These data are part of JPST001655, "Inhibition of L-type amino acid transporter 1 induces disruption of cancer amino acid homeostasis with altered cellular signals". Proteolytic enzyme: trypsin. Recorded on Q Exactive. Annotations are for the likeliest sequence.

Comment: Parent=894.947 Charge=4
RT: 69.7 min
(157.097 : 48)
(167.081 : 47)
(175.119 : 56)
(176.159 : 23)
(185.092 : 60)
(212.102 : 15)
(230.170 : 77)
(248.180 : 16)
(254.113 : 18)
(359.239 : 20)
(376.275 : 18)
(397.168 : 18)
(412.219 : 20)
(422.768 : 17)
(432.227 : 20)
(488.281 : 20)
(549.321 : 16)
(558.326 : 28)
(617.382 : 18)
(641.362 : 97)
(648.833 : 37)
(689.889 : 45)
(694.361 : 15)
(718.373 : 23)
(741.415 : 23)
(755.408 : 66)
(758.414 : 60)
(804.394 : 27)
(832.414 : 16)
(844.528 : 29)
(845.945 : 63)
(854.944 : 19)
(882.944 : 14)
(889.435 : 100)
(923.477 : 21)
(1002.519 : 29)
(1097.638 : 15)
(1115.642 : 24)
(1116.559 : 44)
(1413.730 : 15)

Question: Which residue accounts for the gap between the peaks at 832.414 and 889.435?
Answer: That is a gap of 57.021, so it matches glycine (G) (residue mass 57.021).

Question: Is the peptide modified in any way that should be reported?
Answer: Yes, a TMT 6/10/11-plex tag on the N-terminus, a TMT 6/10/11-plex tag on K3 and phosphorylation on S8.

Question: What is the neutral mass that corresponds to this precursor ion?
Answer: 3575.759 Da, i.e. (m/z − 1.00728) × 4.

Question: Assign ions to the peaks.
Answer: {"175.119": "y1 +R", "359.239": "y3 +AI", "488.281": "y4 +E", "718.373": "y6 +TE", "832.414": "y7 +N", "889.435": "y8 +G", "1002.519": "y9 +L", "1116.559": "y10 +N", "1413.730": "y13 +PSL", "844.528": "b3 +[TMT6plex]-QEK[TMT6plex]", "422.768": "b3++", "1115.642": "b6 +PSS", "558.326": "b6++", "804.394": "b10++", "1097.638": "b6-H2O", "549.321": "b6-H2O++", "641.362": "b8-H3PO4++", "689.889": "b9-H3PO4++", "755.408": "b10-H3PO4++", "157.097": "int. PS-CO", "167.081": "int. PS-H2O", "185.092": "int. PS", "412.219": "int. PSLN", "230.170": "cleaved tag"}

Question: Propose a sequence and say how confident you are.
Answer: [TMT6plex]-QEK[TMT6plex]PSSPS[Phospho]PMPSSTPSPSLNLGNTEEAIR, probability 0.90; [TMT6plex]-QEK[TMT6plex]PSS[Phospho]PSPMPSSTPSPSLNLGNTEEAIR, probability 0.05

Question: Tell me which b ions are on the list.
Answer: b3, b6 and b10.